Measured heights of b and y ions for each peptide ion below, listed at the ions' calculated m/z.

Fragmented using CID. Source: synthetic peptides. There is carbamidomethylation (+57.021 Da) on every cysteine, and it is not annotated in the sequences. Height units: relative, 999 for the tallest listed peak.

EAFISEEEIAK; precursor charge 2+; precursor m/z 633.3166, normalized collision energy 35
[
805.394/999 y7
806.357/189 b7
918.478/186 y8
718.362/150 y6
589.319/143 y5
533.277/104 y9++
348.155/92 b3
461.239/84 b4
1065.546/82 y9
460.277/64 y4
331.234/36 y3
459.743/35 y8++
1048.483/32 b9
218.150/29 y2
201.087/26 b2
1119.520/25 b10
677.314/15 b6
935.399/13 b8
359.685/6 y6++
1136.583/4 y10
403.201/3 y7++
295.163/1 y5++
]

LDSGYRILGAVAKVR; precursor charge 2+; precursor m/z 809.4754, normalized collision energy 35
[
695.420/999 y13++
926.615/27 y9
700.446/27 y7
1443.832/17 b14
1216.668/15 b12
722.420/14 b14++
813.531/13 y8
692.336/10 b6
1145.631/9 b11
1344.763/9 b13
643.425/7 y6
608.838/7 b12++
651.904/6 y12++
473.319/6 y4
918.504/5 b8
1046.563/5 b10
572.388/5 y5
752.933/4 y14++
541.861/3 y10++
402.282/3 y3
623.393/3 y11++
672.885/2 b13++
573.319/2 b11++
274.187/2 y2
975.526/1 b9
536.235/1 b5
403.214/1 b7++
316.150/1 b3
373.172/1 b4
1082.716/1 y10
229.118/1 b2
488.267/1 b9++
1302.800/1 y12
1389.833/1 y13
407.269/1 y8++
]

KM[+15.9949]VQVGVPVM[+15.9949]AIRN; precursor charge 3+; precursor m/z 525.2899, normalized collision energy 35
[
721.405/999 b13++
758.423/892 b7
816.440/476 y7
428.241/255 b8++
659.354/220 b6
620.318/211 y5
477.776/154 b9++
855.476/120 b8
586.812/103 b11++
643.354/103 b12++
473.283/92 y4
289.162/80 y2
602.333/73 b5
551.293/70 b10++
402.246/65 y3
310.663/47 y5++
458.258/46 y8++
486.768/44 y9++
503.265/41 b4
719.387/36 y6
536.303/29 y10++
600.332/25 y11++
375.206/21 b3
301.670/20 b5++
954.544/14 b9
972.530/11 y9
360.197/8 y6++
252.136/8 b4++
276.138/6 b2
915.508/5 y8
201.627/5 y3++
237.145/1 y4++
188.107/1 b3++
1172.617/1 b11
1285.701/1 b12
1298.725/1 y12
]